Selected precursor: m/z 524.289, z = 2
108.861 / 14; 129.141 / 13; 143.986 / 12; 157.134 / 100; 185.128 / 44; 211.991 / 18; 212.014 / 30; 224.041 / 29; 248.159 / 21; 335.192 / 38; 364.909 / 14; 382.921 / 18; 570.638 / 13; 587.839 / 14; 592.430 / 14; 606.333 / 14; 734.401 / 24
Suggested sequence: LAEQSALSTK
Chance of being right: 0.90
Competing matches: none close
Molecular formula: C44H78N12O17 | Intensity explained: 53% | Bond coverage: 4 of 9 | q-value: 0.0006 | Protein: Methyl-accepting chemotaxis protein McpC (mcpC, P54576) | Species: Bacillus subtilis | Observed mass: 1046.563 Da
Fragment annotation:
108.861 / 14 "unknown"; 129.141 / 13 "unknown"; 143.986 / 12 "unknown"; 157.134 / 100 "a2"; 185.128 / 44 "b2"; 211.991 / 18 "unknown"; 212.014 / 30 "unknown"; 224.041 / 29 "unknown"; 248.159 / 21 "y2"; 335.192 / 38 "y3"; 364.909 / 14 "unknown"; 382.921 / 18 "unknown"; 570.638 / 13 "unknown"; 587.839 / 14 "unknown"; 592.430 / 14 "unknown"; 606.333 / 14 "unknown"; 734.401 / 24 "y7"

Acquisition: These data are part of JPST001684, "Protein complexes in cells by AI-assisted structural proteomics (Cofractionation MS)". The analysed material came from Bacillus subtilis subsp. subtilis str. 168. Experimental condition: strain: 168. The protein sample was treated with trypsin for digestion. Spectrometer: Q Exactive.